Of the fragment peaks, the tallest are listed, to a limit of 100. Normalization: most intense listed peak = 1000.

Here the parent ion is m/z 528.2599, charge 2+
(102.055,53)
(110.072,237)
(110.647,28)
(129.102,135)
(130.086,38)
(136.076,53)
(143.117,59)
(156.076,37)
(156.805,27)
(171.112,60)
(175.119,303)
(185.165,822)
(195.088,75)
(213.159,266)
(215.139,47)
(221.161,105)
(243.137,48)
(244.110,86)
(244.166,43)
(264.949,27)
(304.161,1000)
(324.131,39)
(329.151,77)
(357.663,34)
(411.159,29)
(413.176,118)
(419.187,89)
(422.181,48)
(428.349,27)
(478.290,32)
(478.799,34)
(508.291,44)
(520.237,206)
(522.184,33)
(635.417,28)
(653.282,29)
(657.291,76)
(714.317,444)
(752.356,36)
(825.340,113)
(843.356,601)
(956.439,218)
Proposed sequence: VLEGHTDER - very strong, 99%
Formula: C43H70N14O17
Monoisotopic mass: 1054.5043 Da
Share of listed intensity explained: 83%
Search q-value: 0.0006
Neutral mass: 1054.505 Da
Peptide ends: one end was not made by the enzyme
Residues whose order the peaks leave open: none
Fragment matches: 175.119 [y1], 304.161 [y2], 419.187 [y3], 520.237 [y4], 657.291 [y5], 329.151 [y5^2+], 714.317 [y6], 357.663 [y6^2+], 843.356 [y7], 422.181 [y7^2+], 956.439 [y8], 213.159 [b2], 752.356 [b7], 825.340 [y7-H2O], 413.176 [y7-H2O^2+], 185.165 [a2], 195.088 [internal-GH], 324.131 [internal-EGH], 411.159 [internal-GHTD], 102.055 [imm. E], 110.072 [imm. H]

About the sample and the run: Protein digestion was performed with trypsin. The mass spectrometer was Orbitrap Fusion. Processing: isotope clusters collapsed and converted to charge 1; other peaks left as measured.